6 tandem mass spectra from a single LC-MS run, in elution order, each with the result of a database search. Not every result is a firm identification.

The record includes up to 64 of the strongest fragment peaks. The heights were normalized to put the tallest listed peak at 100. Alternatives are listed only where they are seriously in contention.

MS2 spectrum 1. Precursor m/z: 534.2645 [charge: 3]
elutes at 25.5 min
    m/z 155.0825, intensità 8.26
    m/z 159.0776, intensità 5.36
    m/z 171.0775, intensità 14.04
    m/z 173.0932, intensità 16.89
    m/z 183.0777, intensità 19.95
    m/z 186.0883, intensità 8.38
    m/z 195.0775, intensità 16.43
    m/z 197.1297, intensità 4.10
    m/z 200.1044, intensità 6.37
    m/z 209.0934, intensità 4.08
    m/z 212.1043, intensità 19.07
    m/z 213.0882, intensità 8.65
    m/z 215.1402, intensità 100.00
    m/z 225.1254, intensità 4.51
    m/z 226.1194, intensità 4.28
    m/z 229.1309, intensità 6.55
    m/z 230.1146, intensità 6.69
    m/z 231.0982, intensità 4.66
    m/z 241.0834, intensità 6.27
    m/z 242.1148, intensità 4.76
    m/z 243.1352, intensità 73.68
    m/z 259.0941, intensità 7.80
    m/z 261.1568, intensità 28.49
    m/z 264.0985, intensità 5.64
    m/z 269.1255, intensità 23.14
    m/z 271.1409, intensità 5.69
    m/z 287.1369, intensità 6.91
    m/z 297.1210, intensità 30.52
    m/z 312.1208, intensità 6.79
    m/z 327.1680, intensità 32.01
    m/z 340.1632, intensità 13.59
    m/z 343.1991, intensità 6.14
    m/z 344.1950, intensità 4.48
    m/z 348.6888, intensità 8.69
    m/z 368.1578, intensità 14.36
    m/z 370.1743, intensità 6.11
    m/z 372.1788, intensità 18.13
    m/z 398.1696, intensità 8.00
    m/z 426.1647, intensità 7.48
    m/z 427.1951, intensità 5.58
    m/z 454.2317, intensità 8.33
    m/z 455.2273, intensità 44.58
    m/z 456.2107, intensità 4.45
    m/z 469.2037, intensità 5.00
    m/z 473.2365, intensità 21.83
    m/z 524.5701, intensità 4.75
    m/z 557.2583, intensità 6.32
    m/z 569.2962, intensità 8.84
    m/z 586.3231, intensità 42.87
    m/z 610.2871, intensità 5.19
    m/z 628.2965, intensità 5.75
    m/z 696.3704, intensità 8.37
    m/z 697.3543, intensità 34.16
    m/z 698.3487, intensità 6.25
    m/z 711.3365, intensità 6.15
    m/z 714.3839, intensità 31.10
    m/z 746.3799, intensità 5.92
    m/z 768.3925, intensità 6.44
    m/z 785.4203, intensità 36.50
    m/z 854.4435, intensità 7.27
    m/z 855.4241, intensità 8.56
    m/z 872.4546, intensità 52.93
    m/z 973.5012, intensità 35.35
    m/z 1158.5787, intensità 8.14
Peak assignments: no assignments
ID: none found

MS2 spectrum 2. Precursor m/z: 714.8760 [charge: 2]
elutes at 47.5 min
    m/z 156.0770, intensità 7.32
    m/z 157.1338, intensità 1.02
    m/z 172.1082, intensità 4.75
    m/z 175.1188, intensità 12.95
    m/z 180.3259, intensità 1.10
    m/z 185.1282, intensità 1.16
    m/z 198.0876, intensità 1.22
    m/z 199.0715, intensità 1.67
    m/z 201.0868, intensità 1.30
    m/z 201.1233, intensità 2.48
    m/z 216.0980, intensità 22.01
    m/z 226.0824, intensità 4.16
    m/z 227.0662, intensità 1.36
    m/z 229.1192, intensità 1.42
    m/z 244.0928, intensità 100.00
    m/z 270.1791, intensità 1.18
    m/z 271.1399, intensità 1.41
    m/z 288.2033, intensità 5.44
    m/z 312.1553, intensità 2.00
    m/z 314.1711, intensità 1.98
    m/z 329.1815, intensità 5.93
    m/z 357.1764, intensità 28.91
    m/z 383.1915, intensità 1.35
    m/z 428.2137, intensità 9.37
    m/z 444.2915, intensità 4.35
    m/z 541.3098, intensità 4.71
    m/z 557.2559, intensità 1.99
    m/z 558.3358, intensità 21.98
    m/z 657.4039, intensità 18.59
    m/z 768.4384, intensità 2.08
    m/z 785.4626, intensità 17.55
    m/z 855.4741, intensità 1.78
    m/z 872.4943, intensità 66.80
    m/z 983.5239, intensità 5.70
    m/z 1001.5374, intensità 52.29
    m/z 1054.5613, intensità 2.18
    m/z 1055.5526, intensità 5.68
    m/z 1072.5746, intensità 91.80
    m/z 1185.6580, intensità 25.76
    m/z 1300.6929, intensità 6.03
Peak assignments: 216.0980 y(2)-H2O, 428.2137 b(3), 557.2559 b(4), 855.4741 y(8)-NH3, 872.4943 y(8), 983.5239 y(9)-H2O, 1001.5374 y(9)
ID: (+57.02)-QELEQALGIRNT 0.35

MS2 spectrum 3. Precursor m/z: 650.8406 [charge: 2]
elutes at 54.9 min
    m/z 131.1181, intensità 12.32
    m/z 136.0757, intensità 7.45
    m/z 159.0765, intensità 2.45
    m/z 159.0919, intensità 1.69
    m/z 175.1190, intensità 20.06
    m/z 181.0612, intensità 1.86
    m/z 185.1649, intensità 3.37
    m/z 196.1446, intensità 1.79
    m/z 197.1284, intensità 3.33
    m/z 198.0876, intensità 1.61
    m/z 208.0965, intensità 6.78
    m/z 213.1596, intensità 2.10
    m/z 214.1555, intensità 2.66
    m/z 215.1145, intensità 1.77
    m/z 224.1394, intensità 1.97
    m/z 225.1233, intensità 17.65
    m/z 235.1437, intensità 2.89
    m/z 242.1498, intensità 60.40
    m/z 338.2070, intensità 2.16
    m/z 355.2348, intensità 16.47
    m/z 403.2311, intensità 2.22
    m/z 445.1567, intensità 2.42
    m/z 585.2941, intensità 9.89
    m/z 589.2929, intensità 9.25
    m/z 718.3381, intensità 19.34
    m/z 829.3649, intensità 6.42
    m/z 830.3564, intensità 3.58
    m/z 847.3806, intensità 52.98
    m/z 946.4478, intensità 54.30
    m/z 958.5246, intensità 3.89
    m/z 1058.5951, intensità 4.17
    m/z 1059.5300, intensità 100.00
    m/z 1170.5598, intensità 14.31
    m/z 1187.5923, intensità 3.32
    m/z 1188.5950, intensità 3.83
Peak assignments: 175.1190 y(1), 185.1649 internal-LV-CO, 213.1596 internal-LV, 214.1555 a(2), 224.1394 b(2)-H2O, 225.1233 b(2)-NH3, 242.1498 b(2), 338.2070 b(3)-NH3, 355.2348 b(3), 403.2311 y(3), 445.1567 internal-EEE(+57.02), 585.2941 y(9)-H2O^2, 589.2929 y(4), 718.3381 y(5), 829.3649 y(6)-H2O, 830.3564 y(6)-NH3, 847.3806 y(6), 946.4478 y(7), 1059.5300 y(8), 1170.5598 y(9)-NH3, 1187.5923 y(9), 1188.5950 y(9) iso1
ID: IQLVEEE(+57.02)LDR 0.70

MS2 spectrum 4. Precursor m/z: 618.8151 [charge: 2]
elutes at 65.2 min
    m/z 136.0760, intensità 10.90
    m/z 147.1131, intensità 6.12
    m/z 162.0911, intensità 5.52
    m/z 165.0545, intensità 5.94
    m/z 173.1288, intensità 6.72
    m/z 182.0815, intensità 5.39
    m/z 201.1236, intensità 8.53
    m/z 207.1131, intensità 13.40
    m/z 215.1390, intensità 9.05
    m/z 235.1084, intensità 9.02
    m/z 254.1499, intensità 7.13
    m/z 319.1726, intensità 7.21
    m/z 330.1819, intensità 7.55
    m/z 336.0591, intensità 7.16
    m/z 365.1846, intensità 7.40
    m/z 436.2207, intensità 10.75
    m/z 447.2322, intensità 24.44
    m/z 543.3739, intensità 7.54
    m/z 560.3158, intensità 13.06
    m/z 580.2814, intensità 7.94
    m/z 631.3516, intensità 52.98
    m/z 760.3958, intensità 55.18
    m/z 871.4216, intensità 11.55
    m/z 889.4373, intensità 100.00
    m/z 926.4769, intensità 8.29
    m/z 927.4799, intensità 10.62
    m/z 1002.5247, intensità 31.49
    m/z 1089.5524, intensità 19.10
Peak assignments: no assignments
ID: unassigned

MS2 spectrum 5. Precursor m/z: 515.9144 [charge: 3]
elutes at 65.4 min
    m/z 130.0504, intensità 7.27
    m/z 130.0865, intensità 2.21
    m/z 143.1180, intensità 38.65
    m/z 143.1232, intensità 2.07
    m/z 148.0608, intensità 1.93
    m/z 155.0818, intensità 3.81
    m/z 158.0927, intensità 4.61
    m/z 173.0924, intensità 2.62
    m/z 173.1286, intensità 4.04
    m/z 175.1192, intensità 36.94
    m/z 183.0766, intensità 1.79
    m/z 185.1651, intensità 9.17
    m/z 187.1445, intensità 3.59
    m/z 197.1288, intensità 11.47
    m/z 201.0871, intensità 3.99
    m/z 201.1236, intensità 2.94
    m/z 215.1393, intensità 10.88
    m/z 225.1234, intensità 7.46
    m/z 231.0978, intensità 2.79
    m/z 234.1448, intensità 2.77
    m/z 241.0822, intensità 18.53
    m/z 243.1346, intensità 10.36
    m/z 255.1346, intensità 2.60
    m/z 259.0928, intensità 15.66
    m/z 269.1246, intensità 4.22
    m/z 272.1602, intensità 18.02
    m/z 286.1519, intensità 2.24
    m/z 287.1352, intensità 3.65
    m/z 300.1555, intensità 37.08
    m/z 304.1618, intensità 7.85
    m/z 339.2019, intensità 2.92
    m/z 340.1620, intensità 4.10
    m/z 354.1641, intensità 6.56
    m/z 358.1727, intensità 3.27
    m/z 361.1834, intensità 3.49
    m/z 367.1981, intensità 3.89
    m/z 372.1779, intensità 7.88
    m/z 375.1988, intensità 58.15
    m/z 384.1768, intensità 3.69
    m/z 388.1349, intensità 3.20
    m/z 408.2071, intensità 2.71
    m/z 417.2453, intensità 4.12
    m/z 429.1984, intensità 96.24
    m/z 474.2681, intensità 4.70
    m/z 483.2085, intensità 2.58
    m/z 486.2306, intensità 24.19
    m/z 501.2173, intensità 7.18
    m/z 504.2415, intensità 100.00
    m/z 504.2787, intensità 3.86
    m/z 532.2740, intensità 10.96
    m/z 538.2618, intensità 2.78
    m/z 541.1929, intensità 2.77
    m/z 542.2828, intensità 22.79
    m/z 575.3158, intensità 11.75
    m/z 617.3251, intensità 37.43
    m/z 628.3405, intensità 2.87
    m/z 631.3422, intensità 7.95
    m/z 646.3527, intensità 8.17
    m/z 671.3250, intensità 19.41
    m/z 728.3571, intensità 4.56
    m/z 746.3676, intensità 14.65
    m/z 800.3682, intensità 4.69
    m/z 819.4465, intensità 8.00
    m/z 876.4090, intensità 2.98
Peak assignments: no assignments
ID: none found

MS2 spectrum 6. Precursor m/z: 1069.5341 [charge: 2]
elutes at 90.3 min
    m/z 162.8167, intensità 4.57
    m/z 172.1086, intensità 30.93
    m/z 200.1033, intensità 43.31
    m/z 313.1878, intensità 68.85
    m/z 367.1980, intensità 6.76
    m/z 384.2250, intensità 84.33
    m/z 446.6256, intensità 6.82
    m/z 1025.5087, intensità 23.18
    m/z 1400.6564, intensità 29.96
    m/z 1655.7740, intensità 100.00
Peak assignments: 172.1086 a(2), 200.1033 b(2), 313.1878 b(3), 384.2250 b(4), 1025.5087 y(8), 1400.6564 y(11), 1655.7740 y(14)
ID: (+57.02)-AAIAVPSAPYDITC(+57.02)LESFR 0.40

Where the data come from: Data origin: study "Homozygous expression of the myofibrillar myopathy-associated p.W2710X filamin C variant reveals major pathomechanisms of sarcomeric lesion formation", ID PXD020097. Biological source: Mus musculus. Experimental condition: material: soleus muscle fiber sarcoplasm, laser-microdissected; extract: tryptic digest. Cleaved with trypsin. Source instrument: Q Exactive.